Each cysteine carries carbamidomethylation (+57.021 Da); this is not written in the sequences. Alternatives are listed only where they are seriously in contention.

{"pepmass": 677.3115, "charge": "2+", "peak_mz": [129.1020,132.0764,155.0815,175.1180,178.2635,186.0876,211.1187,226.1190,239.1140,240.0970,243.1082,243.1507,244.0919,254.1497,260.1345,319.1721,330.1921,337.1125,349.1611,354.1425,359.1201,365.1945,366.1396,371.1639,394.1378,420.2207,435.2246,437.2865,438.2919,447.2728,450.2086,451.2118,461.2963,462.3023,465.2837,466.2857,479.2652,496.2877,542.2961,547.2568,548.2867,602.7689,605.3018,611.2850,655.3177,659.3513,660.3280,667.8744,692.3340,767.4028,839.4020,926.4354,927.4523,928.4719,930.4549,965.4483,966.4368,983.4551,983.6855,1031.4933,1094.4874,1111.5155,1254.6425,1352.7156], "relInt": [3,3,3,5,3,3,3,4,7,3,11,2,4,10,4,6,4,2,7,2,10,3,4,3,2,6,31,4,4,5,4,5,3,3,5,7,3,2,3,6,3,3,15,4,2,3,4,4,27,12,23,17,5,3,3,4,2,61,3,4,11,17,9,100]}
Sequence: GGQQGSFSGQTSGR
Confidence: 99%
Runners-up: none found
Modified residues: none
Molecular formula: C53H84N20O22
Calculated mass: 1352.6069 Da
Precursor mass error: +1.1 ppm
Explained intensity: 42%
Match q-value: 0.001
Stretches of unproven order: G1-Q3, G9-Q10, S12-G13
Assignments:
y10: 983.4551
y7: 692.3340
y8: 839.4020
y11: 1111.5155
y9: 926.4354
y6: 605.3018
b3: 243.1082
y11-NH3: 1094.4874
y3: 319.1721
y4: 420.2207
y11-H2O(2+): 547.2568
y1: 175.1180
y10-H2O: 965.4483
y12-H2O(2+): 611.2850
b4: 371.1639
internal GQ: 186.0876
y10-NH3: 966.4368
b4-NH3: 354.1425

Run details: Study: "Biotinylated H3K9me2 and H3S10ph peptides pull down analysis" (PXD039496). In terms of species, the sample is from Mus musculus. Experimental condition: strain: EGFP-SSC cell line; material: spermatogonial stem cell lysate; treatment: H3K9me2 peptide bait; time: 48 h differentiation co-culture; extract: biotin-streptavidin peptide pull-down, on-bead digest. Digested with trypsin. These spectra were measured on Orbitrap Fusion Lumos. Fragment m/z values are singly charged equivalents where a charge could be assigned, and as recorded otherwise.